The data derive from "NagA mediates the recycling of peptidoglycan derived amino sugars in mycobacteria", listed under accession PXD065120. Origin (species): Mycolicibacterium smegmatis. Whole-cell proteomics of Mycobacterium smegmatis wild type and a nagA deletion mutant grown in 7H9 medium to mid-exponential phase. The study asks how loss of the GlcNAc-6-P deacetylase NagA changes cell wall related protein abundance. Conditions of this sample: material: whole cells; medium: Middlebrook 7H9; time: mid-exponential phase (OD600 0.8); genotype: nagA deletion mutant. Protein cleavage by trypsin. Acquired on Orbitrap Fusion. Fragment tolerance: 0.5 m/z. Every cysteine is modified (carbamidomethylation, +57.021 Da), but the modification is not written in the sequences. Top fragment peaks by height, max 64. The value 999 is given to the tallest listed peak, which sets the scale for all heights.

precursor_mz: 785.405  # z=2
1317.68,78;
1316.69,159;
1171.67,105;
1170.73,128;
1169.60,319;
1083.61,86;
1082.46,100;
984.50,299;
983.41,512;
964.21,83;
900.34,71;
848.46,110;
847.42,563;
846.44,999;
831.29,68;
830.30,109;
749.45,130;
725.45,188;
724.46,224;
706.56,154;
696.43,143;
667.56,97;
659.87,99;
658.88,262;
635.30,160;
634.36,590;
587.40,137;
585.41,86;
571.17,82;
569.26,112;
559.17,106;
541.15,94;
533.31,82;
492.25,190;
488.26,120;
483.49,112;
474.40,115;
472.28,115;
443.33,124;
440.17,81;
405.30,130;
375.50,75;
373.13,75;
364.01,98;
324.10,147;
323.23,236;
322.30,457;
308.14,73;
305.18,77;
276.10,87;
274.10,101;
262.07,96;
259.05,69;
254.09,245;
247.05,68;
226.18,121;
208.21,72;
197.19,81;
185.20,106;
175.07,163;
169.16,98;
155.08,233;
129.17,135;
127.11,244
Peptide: GPVFSVHPDTGTVTR, very strong, 99%
Mods: none; Molecular formula: C69H108N20O22; Calculated monoisotopic mass: 1568.7947 Da; Intensity explained: 62%; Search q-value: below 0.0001; Source protein: Peptidase S9, prolyl oligopeptidase (MSMEG_4633, A0R158); Protein positions: 329-343
Fragment ions:
mz,ion
846.44,y8
634.36,y6
847.42,y8 M+1
983.41,y9
1169.60,y11
984.50,y9 M+1
658.88,y12^2+
254.09,b3
127.11,a2
155.08,b2
724.46,b7
492.25,y9^2+
175.07,y1
635.30,y6 M+1
1316.69,y12
587.40,b6
749.45,y7
1170.73,y11 M+1
226.18,a3
488.26,b5
569.26,b6-H2O
1082.46,y10
276.10,y2
585.41,y11^2+
1083.61,y10 M+1
533.31,y5
1317.68,y12 M+1
373.13,a4
259.05,y2-NH3